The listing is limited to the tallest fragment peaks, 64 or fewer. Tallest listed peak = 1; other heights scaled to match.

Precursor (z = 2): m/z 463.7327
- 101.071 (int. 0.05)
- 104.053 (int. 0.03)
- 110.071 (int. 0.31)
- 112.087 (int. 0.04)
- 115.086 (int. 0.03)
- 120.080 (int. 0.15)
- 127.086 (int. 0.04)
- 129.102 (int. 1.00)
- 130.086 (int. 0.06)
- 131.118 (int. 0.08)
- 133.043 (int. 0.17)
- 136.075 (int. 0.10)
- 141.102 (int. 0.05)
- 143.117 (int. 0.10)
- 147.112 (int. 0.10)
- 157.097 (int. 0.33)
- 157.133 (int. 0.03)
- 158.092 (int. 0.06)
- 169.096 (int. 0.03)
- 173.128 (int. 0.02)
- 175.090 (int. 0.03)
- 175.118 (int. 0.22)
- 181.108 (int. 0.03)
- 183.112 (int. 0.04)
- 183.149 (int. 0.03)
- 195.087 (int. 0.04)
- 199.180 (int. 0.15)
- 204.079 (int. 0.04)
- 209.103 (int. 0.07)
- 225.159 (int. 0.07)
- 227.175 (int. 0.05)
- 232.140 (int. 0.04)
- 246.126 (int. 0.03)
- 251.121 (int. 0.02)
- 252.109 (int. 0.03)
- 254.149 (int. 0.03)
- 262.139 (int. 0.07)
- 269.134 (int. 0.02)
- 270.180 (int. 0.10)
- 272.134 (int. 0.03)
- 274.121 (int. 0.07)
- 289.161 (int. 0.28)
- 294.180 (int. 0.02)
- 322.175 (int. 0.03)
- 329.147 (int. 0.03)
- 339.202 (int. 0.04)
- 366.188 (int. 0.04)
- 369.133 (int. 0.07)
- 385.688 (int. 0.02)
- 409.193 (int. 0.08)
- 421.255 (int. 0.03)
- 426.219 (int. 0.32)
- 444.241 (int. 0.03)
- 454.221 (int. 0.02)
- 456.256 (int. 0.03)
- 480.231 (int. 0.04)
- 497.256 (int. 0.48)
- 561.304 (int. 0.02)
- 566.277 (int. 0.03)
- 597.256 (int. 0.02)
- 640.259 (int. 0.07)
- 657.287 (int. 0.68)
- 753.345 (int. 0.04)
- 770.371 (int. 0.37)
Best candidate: [Carbamyl]-ILC[Carbamidomethyl]AHGGR
Assignment confidence: very strong, 99%
Chemical formula: C37H63N15O11S; Calculated mass: 925.4552 Da; Share of listed intensity explained: 75%; Bonds covered: 7 of 7; Protein's organism: Homo sapiens; Neutral mass: 925.451 Da; Stretches of unproven order: none
What each peak is: imm(H) = 110.071 | imm(R-17) = 112.087 | a1 = 129.102 | imm(C(cam)) = 133.043 | b1 = 157.097 | y1-17 = 158.092 | y1 = 175.118 | internal AH-28 = 181.108 | internal HG = 195.087 | internal AH = 209.103 | y2 = 232.140 | internal LC[Carbamidomethyl]-28 = 246.126 | internal HGG = 252.109 | b2 = 270.180 | y3-17 = 272.134 | internal LC[Carbamidomethyl] = 274.121 | y3 = 289.161 | y6^2 = 329.147 | internal C[Carbamidomethyl]AH = 369.133 | y7^2 = 385.688 | y4-17 = 409.193 | y4 = 426.219 | y5-17 = 480.231 | y5 = 497.256 | y6-17 = 640.259 | y6 = 657.287 | y7-17 = 753.345 | y7 = 770.371

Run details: Species of origin: Homo sapiens. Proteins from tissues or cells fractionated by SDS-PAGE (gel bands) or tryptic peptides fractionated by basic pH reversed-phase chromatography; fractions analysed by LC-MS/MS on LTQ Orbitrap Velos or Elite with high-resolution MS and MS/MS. Sample conditions: clinical group: histologically normal; time: adult; material: monocytes; extract: basic reversed-phase peptide fractionation; method: basic reversed-phase fractionation, LTQ Orbitrap Velos; fraction: 08. Proteolytic enzyme: trypsin. Fragmentation mode: HCD.